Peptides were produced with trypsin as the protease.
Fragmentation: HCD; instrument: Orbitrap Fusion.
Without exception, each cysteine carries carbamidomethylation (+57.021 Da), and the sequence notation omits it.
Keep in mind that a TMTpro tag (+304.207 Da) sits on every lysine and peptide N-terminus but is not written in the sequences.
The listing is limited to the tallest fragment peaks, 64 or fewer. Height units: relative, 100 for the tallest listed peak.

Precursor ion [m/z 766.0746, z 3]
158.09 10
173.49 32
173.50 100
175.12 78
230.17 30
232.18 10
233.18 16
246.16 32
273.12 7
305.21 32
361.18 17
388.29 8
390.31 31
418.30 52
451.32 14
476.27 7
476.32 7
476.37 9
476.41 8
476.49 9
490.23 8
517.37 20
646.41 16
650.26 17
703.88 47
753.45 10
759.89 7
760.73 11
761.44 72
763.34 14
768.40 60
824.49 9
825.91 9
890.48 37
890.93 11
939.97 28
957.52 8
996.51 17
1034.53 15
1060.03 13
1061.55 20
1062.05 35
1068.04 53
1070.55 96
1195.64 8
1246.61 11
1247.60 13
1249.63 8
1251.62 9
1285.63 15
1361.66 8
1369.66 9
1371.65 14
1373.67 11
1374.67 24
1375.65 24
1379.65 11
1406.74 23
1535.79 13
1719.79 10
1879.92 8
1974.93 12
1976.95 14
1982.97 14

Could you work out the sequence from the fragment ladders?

Precursor m/z 766.0746, charge 3+, neutral mass 2295.202 Da.

y ions in order from the C-terminus, measured from water plus a proton (19.018):
y1 175.12: +156.10 = R
y(n) 361.18: +186.06 = a gap that fits W, or A + D, or E + G (order open)
y(n) 490.23: +129.05 = E
y(n) 650.26: +160.03 = C(+57.02)
y(n) 763.34: +113.08 = L/I
y(n) 1195.64: +432.30 = K(+304.21)
y(n) 1406.74: +211.10 = a gap that fits N + P (order open)
y(n) 1535.79: +129.05 = E
Gap from the last y ion to MH+: 760.42 = a stretch of undetermined residues

b ions: N-terminus first, starting mass one proton (1.007):
b1 418.30: +417.29 = L/I with the terminal +304.21
b2 517.37: +99.07 = V
b3 646.41: +129.04 = E
b4 761.44: +115.03 = D
b5 890.48: +129.04 = E

Combined: LVEDE[211.10]KLCE[186.06]R. These steps give only the mass of each gap. Leu and Ile weigh the same, so both are written L.

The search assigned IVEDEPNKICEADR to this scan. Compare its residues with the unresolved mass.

211.10: PN, 211.096 by calculation
186.06: AD, 186.064 by calculation
The whole peptide comes to 2295.203 Da, against 2295.202 measured.

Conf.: confident
Ions assigned: y1 175.12; b4 761.44; y10++ 768.40; b1 418.30; y9++ 703.88; b5 890.48; b13++ isotope 1062.05; intact tag 305.21; a1 390.31; y13++ 939.97; y9 1406.74; b13++ 1061.55; b2 517.37; y3 361.18; y5 650.26; b3 646.41; y6 763.34; y10 1535.79; y1-NH3 158.09; y11++ 825.91; y7 1195.64; y4 490.23; y2-NH3 273.12